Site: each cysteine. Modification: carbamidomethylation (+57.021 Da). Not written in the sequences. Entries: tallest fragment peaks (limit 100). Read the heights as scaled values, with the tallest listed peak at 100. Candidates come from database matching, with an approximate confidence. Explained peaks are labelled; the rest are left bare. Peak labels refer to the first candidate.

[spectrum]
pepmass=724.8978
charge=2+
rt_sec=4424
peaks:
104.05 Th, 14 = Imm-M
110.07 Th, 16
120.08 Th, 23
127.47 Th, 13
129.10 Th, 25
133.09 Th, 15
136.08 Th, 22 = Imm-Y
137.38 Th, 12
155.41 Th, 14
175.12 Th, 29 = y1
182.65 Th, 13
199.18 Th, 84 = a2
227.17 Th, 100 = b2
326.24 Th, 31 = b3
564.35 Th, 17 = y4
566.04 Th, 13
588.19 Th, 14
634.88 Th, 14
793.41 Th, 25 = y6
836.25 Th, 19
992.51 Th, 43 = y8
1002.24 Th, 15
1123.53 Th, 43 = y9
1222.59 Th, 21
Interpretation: LLVMQANDILYR
Confidence in the match: firm, 99%
Mods: none
Chemical formula: C65H109N17O18S
Calculated mass: 1447.7857 Da
Error: -3.2 ppm
Intensity explained: 64%
Cleavages seen: 6 of 11
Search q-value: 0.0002
Precursor neutral mass: 1447.781 Da
Order not fixed by the main ion series: Q5-A6, N7-D8, I9-Y11

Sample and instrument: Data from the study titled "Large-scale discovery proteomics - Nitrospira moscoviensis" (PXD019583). Taxonomy: Nitrospira moscoviensis. Sample conditions: run type: fraction series; strain: M-1; genome: NZ_CP011801.1; material: cells; medium: NOB mineral salts medium with nitrite; setting: membrane bioreactor, steady state; extract: soluble protein fraction, high pH reversed-phase fractionated; fraction: high pH fraction 7. Enzymatic digestion was performed using trypsin. Instrument of acquisition: Q Exactive.